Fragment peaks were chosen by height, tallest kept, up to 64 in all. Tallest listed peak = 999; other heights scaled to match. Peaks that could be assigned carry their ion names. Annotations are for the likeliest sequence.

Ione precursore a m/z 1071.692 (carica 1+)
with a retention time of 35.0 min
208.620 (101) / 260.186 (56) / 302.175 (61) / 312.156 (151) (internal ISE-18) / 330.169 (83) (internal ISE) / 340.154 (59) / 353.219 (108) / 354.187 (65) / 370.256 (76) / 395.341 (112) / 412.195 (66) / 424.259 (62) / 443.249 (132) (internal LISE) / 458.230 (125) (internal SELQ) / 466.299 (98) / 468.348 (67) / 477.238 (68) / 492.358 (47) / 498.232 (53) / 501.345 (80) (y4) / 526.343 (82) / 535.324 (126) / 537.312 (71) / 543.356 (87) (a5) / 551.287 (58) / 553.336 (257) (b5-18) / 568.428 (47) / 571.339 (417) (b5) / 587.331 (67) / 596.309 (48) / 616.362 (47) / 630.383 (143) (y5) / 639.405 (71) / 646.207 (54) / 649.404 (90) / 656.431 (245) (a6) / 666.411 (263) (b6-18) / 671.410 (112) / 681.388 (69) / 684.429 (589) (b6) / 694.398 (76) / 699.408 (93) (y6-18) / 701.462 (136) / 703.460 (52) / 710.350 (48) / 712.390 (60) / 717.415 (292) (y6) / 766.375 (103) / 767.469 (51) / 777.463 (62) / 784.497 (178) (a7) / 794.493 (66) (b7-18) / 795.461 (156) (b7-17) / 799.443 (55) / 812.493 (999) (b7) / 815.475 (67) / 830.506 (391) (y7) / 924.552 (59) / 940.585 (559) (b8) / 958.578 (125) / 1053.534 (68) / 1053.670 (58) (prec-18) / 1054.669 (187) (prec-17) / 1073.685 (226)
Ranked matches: {"KLISELQKL": "probable, 90%", "LSELKIQKI": "outside chance, 5%"}
More than one sequence is compatible with the scan.
PTMs: none
Formula: C49H90N12O14
Theoretical neutral mass: 1070.6699 Da
Matched intensity: 63%
Backbone bonds with an ion: 7 of 8
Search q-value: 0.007
Observed mass: 1070.685 Da

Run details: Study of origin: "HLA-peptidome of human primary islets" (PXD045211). The origin of the sample is Homo sapiens. Sample conditions: material: pancreatic islets; clinical group: non-diabetic donor; treatment: none (untreated); extract: HLA class I-bound peptides (W6/32 immunoprecipitation). The peptides were measured without protease digestion. Data acquired on timsTOF SCP.